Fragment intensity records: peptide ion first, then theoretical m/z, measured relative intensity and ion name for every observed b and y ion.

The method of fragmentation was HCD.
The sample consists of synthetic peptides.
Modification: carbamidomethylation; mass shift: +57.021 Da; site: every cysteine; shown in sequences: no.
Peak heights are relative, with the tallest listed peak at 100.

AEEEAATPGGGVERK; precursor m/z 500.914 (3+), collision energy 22
201.087 34 b(2)
330.130 8 b(3)
400.225 17 y(8)^2
450.749 12 y(9)^2
459.172 4 b(4)
486.267 19 y(10)^2
521.786 29 y(11)^2
530.209 3 b(5)
586.307 32 y(12)^2
601.246 2 b(6)
650.828 100 y(13)^2
715.350 4 y(14)^2
799.442 7 y(8)

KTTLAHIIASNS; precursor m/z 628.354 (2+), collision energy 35
106.050 19 y(1)
220.093 62 y(2)
230.150 12 b(2)
307.125 25 y(3)
326.692 97 b(6)^2
331.198 3 b(3)
378.162 16 y(4)
383.235 81 b(7)^2
439.777 41 b(8)^2
444.282 6 b(4)
475.295 31 b(9)^2
491.246 9 y(5)
515.319 31 b(5)
575.833 6 b(11)^2
652.378 100 b(6)
741.389 6 y(7)
765.462 62 b(7)
878.546 28 b(8)
949.583 16 b(9)
1026.558 3 y(10)
1036.615 9 b(10)
1127.605 3 y(11)

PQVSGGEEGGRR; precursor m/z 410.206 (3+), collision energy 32
175.119 13 y(1)
223.135 13 y(4)^2
226.119 39 b(2)
287.656 14 y(5)^2
325.187 4 b(3)
380.688 5 y(7)^2
409.199 16 y(8)^2
445.263 7 y(4)
452.715 73 y(9)^2
502.249 100 y(10)^2
566.279 48 y(11)^2
574.306 3 y(5)
760.370 1 y(7)
817.391 4 y(8)
904.423 8 y(9)

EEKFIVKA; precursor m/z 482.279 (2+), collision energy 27
218.150 100 y(2)
259.092 15 b(2)
317.218 27 y(3)
353.237 21 y(6)^2
387.187 6 b(3)
417.758 20 y(7)^2
430.302 24 y(4)
437.755 57 b(7)^2
534.256 13 b(4)
577.371 40 y(5)
647.340 24 b(5)
705.466 33 y(6)
746.408 46 b(6)
834.508 2 y(7)

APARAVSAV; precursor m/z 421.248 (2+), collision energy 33
118.086 81 y(1)
169.097 10 b(2)
189.123 34 y(2)
198.621 2 b(4)^2
240.134 3 b(3)
276.155 5 y(3)
283.674 3 b(6)^2
327.190 18 b(7)^2
385.730 9 y(8)^2
396.235 17 b(4)
467.272 17 b(5)
566.341 29 b(6)
602.362 6 y(6)
653.373 100 b(7)
673.399 48 y(7)
724.410 68 b(8)
770.452 29 y(8)

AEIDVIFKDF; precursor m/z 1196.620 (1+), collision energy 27
201.087 10 b(2)
314.171 7 b(3)
409.208 27 y(3)
429.198 36 b(4)
528.266 100 b(5)
556.277 50 y(4)
641.350 44 b(6)
669.361 28 y(5)
768.429 12 y(6)
788.419 17 b(7)
883.456 6 y(7)
916.514 5 b(8)
996.540 8 y(8)
1031.541 52 b(9)